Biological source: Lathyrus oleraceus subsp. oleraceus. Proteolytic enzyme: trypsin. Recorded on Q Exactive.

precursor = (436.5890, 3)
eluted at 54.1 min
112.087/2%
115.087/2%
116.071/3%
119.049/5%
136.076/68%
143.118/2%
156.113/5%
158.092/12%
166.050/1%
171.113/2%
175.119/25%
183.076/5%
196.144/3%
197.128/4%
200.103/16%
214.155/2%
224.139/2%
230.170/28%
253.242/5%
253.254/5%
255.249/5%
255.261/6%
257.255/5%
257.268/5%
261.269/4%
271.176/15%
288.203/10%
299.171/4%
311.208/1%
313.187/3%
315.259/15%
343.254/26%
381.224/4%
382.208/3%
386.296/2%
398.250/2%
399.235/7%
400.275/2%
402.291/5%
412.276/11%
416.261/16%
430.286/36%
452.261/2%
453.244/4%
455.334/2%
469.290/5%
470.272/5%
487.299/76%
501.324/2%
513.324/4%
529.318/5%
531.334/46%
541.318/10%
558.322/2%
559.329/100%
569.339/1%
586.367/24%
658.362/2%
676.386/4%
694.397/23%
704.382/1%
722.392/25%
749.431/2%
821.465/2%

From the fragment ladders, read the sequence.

With a charge of 3+, the precursor at m/z 436.5890 amounts to 1306.745 Da as a neutral molecule.

y series (read from the C-terminus; start 19.018, water plus a proton):
y1 175.119: +156.101 = R
y2 288.203: +113.084 = L/I
y3 416.261: +128.058 = Q
y4 487.299: +71.038 = A
y5 586.367: +99.068 = V
y6 749.431: +163.064 = Y
Delta mass, final y ion to intact peptide (MH+): 558.32 = a stretch that the mass alone does not identify

The b-ion series, read from the N-terminus, with a start of 1.007 (one proton):
b1 343.254: +342.247 = L/I with the terminal +229.16
b2 430.286: +87.032 = S
b3 559.329: +129.043 = E
b4 722.392: +163.063 = Y
b5 821.465: +99.073 = V

Assigned peptide [+229.1629]-ISEYVAQLR, theoretical mass 1306.745 Da. The steps do not tell L from I, so the letters chosen there are not shown by the ladders.

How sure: firm
Peak identities: y1 175.119, y2 288.203, y3 416.261, y4 487.299, y5 586.367, y6 749.431, b1 343.254, b2 430.286, b3 559.329, b4 722.392, b5 821.465, y1-NH3 158.092, y2-NH3 271.176, y3-H2O 398.250, y3-NH3 399.235, y4-H2O 469.290, y4-NH3 470.272, y5-NH3 569.339, b2-H2O 412.276, b3-H2O 541.318, b4-H2O 704.382, a1 315.259, a2 402.291, a3 531.334, a4 694.397, internal-VA-CO 143.118, internal-VA 171.113, internal-AQ 200.103, internal-VAQ 299.171, internal-AQL 313.187, imm(R-NH3) 112.087, imm(Y) 136.076, intact tag 230.170